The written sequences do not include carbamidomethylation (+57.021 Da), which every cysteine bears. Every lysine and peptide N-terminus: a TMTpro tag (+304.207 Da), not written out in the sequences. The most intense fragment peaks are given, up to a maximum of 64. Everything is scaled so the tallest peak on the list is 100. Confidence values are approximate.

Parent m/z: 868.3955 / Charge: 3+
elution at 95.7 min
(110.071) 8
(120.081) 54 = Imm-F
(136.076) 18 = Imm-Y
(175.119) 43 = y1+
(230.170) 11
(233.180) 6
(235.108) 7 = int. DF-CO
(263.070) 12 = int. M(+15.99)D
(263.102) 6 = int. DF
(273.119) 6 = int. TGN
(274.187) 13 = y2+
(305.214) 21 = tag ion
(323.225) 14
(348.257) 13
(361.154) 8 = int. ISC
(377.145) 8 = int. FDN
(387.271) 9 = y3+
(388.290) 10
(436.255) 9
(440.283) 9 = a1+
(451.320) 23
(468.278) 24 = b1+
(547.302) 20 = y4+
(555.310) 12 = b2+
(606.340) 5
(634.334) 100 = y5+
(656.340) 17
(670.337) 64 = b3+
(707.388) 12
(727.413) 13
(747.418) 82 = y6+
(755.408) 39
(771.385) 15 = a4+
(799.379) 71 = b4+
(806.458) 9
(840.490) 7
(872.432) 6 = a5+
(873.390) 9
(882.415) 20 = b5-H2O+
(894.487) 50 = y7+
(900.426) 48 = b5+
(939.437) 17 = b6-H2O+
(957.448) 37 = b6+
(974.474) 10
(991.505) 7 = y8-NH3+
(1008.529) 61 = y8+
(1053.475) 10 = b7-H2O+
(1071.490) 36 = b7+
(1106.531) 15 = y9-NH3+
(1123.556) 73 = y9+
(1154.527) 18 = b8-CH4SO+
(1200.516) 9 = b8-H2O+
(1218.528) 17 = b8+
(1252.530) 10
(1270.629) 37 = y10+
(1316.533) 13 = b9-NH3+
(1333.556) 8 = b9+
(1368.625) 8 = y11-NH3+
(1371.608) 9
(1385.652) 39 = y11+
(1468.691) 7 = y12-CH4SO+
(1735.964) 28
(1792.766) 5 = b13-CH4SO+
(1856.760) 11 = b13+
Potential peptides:
* YSDETGNM(+15.99)DFDNFISCLVR (0.99)
Molecular formula: C105[13C]7H168N26[15N]2O39S2 | Calculated monoisotopic mass: 2602.1640 Da | Precursor error: +0.2 ppm | Share of listed intensity explained: 81% | Observed mass: 2602.165 Da | Order not fixed by the main ion series: none

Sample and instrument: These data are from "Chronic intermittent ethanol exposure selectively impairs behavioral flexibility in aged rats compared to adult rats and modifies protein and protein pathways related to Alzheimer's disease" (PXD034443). The biological material was derived from Rattus norvegicus. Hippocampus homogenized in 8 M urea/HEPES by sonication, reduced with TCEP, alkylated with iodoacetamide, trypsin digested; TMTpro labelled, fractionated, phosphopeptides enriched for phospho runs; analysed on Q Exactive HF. Sample details: material: hippocampus; time: aged (70 weeks old at start); tmt mix: ethanol gavage and water gavage rats; fraction: 22. The digesting enzyme was trypsin. Instrument used: Q Exactive HF.